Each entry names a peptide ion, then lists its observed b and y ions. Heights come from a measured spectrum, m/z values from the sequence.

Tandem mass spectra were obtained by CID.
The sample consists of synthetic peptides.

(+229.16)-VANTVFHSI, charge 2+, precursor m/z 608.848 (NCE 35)
(329.239 2) [b1]  (356.193 12) [y3]
(400.276 1) [b2]  (499.785 76) [b7(2+)]
(503.261 7) [y4]  (514.319 2) [b3]
(543.301 100) [b8(2+)]  (615.366 7) [b4]
(714.435 39) [b5]  (861.503 71) [b6]
(888.457 1) [y8]  (998.562 2) [b7]

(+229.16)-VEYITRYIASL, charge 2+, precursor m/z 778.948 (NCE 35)
(329.239 8) [b1]  (458.281 15) [b2]
(496.292 16) [b6(2+)]  (577.824 4) [b7(2+)]
(621.345 12) [b3]  (634.366 18) [b8(2+)]
(669.885 33) [b9(2+)]  (713.401 20) [b10(2+)]
(722.420 100) [y6]  (734.429 19) [b4]
(823.467 8) [y7]  (835.476 5) [b5]
(936.551 7) [y8]  (991.577 2) [b6]
(1099.615 22) [y9]  (1154.641 1) [b7]
(1228.657 22) [y10]  (1267.725 3) [b8]
(1338.762 2) [b9]

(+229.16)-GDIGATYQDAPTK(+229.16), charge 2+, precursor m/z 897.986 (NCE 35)
(287.192 4) [b1]  (376.276 8) [y1]
(402.219 24) [b2]  (444.753 22) [y6(2+)]
(477.323 7) [y2]  (515.303 5) [b3]
(526.285 37) [y7(2+)]  (572.324 10) [b4]
(574.376 24) [y3]  (576.809 1) [y8(2+)]
(612.327 5) [y9(2+)]  (640.838 1) [y10(2+)]
(643.361 13) [b5]  (645.413 100) [y4]
(697.380 2) [y11(2+)]  (744.409 8) [b6]
(760.440 11) [y5]  (888.499 11) [y6]
(907.472 4) [b7]  (1035.531 8) [b8]
(1051.562 10) [y7]  (1150.558 82) [b9]
(1152.610 19) [y8]  (1221.595 15) [b10]
(1223.647 7) [y9]  (1280.668 9) [y10]
(1393.752 8) [y11]  (1419.695 2) [b12]
(1508.779 1) [y12]

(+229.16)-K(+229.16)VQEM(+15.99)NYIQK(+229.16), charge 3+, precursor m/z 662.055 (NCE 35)
(376.276 29) [y1]  (407.781 29) [b3(2+)]
(472.302 57) [b4(2+)]  (504.334 86) [y2]
(545.820 14) [b5(2+)]  (602.842 57) [b6(2+)]
(617.418 100) [y3]  (684.373 71) [b7(2+)]
(740.915 86) [b8(2+)]  (780.482 29) [y4]
(804.945 29) [b9(2+)]  (894.525 14) [y5]

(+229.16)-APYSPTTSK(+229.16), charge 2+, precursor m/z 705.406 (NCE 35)
(301.207 34) [b1]  (376.276 8) [y1]
(381.732 1) [y5(2+)]  (425.248 2) [y6(2+)]
(463.308 6) [y2]  (555.306 7) [y8(2+)]
(561.323 6) [b3]  (564.355 4) [y3]
(648.355 16) [b4]  (665.403 4) [y4]
(762.456 42) [y5]  (846.456 2) [b6]
(849.488 14) [y6]  (947.504 2) [b7]
(1012.551 4) [y7]  (1034.536 3) [b8]
(1109.604 100) [y8]

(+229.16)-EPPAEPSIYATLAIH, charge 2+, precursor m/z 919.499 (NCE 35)
(269.161 4) [y2]  (340.198 5) [y3]
(359.213 22) [b1]  (394.719 4) [y7(2+)]
(453.282 3) [y4]  (456.266 1) [b2]
(554.330 4) [y5]  (624.355 7) [b4]
(625.367 3) [y6]  (643.343 2) [y12(2+)]
(740.396 100) [y14(2+)]  (753.398 63) [b5]
(788.430 12) [y7]  (901.514 4) [y8]
(937.483 5) [b7]  (1050.567 37) [b8]
(1085.599 10) [y10]  (1213.630 10) [b9]
(1214.642 5) [y11]  (1284.667 11) [b10]
(1285.679 4) [y12]  (1382.731 1) [y13]
(1385.715 6) [b11]  (1479.784 27) [y14]
(1498.799 8) [b12]  (1569.836 23) [b13]
(1682.920 31) [b14]